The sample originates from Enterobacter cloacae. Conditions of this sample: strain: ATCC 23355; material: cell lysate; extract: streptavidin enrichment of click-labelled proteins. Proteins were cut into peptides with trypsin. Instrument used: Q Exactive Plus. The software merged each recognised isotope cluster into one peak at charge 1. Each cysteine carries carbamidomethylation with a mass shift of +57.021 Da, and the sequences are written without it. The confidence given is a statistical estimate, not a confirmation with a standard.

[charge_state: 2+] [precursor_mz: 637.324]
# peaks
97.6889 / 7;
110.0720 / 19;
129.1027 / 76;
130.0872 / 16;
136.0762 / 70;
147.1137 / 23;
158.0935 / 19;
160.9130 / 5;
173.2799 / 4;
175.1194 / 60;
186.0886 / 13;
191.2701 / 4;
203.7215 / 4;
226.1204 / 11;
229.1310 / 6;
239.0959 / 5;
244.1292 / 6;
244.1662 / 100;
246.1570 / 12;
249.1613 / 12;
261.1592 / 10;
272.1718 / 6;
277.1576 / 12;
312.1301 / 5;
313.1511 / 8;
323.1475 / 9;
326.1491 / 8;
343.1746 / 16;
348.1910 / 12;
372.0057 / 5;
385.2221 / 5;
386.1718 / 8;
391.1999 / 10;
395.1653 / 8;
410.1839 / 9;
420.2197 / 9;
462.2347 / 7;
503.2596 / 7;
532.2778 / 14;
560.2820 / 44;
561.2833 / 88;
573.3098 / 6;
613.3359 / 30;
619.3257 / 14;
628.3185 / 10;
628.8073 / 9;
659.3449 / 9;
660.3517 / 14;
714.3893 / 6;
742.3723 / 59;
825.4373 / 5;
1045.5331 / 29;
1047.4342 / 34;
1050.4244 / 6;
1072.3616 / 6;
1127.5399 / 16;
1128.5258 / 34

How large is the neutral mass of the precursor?
1272.633 Da, where the mass equals 2 times (m/z − 1.00728).

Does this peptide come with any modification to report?
No modification to report.

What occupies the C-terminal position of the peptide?
Lysine [K].

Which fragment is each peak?
- 147.1137: y1 +K
- 261.1592: y2 +N
- 348.1910: y3 +S
- 532.2778: y5 +PS
- 1045.5331: y9
- 385.2221: b3 +LDR
- 613.3359: b5 +LD
- 742.3723: b6 +E
- 420.2197: b7^2+ +P
- 1127.5399: b10 +SSN
- 129.1027: y1-H2O
- 130.0872: y1-NH3
- 244.1292: y2-NH3
- 628.3185: parent-H2O^2+
- 628.8073: parent-NH3^2+
- 386.1718: internal PSSN

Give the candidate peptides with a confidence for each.
LDRLDEPSSNK
ID confidence: 99%
Other contenders: n/a

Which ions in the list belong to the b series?
b3, b5, b6, b7 and b10.

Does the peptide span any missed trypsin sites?
Cleavage was missed after R3, for a total of 1.

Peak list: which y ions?
y1, y2, y3, y5 and y9.

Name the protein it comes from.
2-oxoglutarate dehydrogenase E1 component (sucA, A0ABD0BRS9), residues 340 to 350; it is shared, with other genes numbering 5.